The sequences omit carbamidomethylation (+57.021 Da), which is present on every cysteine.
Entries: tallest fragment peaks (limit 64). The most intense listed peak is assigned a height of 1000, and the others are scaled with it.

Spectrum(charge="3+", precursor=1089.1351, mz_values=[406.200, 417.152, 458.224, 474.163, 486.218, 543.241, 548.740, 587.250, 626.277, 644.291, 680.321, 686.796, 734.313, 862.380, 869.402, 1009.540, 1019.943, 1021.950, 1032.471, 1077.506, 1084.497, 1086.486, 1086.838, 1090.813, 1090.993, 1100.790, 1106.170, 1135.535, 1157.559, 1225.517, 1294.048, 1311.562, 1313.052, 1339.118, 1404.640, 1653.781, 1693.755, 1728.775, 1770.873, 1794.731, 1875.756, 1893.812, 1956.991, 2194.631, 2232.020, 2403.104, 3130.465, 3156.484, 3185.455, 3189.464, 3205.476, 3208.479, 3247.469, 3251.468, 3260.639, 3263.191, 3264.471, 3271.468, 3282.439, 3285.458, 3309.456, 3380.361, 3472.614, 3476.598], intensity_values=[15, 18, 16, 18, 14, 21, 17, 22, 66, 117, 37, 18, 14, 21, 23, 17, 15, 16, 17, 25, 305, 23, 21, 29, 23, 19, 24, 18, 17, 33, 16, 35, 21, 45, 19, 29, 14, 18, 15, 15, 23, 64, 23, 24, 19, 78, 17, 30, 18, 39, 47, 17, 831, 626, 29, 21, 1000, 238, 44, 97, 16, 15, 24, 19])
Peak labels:
680.321  y5
548.740  y8++
1225.517  y9
686.796  y10++
1728.775  y13
1311.562  y20++
486.218  b4
543.241  b5
644.291  b6
869.402  b8
1032.471  b9
1794.731  b15
1893.812  b16
626.277  b6-H2O
458.224  a4
Match: ELDQGTPQYMENMEQVFEQCQQFEEK
Conf.: fairly confident, 90%
Formula: C138H205N35O51S3 | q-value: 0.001 | Protein match: Protein kinase C and casein kinase substrate in neurons protein 2 (PACSIN2, Q9UNF0) | Species: Homo sapiens | Measured neutral mass: 3264.383 Da | Residues the ladder does not order: E1-Q4, P7-Q8, M10-M13, E14-Q15, Q19-Q21, Q22-K26

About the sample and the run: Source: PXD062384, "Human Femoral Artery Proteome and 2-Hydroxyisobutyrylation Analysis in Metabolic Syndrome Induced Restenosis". Sample species: Homo sapiens. The study examines how metabolic syndrome relates to restenosis after stenting in peripheral arterial disease, profiling the proteome and lysine 2-hydroxyisobutyrylation (Khib) in human femoral artery tissue. Whole-proteome and Khib-modified peptide analyses were performed on restenotic vessels from patients with and without metabolic syndrome. The protein sample was treated with trypsin for digestion. Data were collected on timsTOF Pro. Fragment m/z values are singly charged equivalents where a charge could be assigned, and as recorded otherwise.